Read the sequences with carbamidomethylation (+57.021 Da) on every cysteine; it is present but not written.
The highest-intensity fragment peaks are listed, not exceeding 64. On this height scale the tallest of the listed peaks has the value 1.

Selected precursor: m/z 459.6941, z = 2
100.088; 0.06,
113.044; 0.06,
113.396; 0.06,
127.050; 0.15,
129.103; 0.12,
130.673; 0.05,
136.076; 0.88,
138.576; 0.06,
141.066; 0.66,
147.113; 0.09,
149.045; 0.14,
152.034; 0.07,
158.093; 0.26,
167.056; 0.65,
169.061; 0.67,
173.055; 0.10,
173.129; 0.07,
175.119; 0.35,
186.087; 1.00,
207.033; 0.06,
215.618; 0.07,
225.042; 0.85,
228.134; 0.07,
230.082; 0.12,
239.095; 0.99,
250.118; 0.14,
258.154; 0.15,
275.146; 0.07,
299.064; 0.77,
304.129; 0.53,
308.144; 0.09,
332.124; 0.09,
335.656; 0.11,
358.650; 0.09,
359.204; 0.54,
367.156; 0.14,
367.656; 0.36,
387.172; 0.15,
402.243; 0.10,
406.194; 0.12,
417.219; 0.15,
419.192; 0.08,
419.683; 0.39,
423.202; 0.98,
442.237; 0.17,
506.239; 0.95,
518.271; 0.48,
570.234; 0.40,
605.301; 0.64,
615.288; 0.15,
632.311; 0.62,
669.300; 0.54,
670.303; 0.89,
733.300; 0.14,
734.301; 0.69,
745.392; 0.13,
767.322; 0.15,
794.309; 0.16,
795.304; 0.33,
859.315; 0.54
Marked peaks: 175.119 y1, 423.202 y3, 570.234 y4, 733.300 y5, 367.156 y5^2+, 186.087 b2, 258.154 y2-CH4SO, 359.204 y3-CH4SO, 506.239 y4-CH4SO, 669.300 y5-CH4SO, 169.061 b2-NH3, 332.124 b3-NH3, 158.093 a2, 136.076 immonium Y
Likeliest peptide: ANYM[Oxidation]TM[Oxidation]R (98%)
PTMs: oxidation on M4 and oxidation on M6
Mass error: +0.1 ppm
Cleavages seen: 4 of 6
Neutral mass: 917.374 Da
Stretches of unproven order: A1-N2, T5-M6
Further peaks fit a co-eluting peptide: GDLNTQNR, charge 2, m/z 459.23; its peaks: 173.055 b2, 417.219 y3, 518.271 y4, 632.311 y5, 745.392 y6

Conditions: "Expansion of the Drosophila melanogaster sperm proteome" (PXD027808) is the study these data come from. The sample is from Drosophila melanogaster. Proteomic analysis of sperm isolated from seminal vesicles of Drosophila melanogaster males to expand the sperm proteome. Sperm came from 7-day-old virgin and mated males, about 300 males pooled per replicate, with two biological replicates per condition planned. Recorded for this sample: strain: w1118; material: sperm from seminal vesicles; time: 7 days old; medium: cornmeal medium. Cleavage enzyme: trypsin. Source instrument: Q Exactive.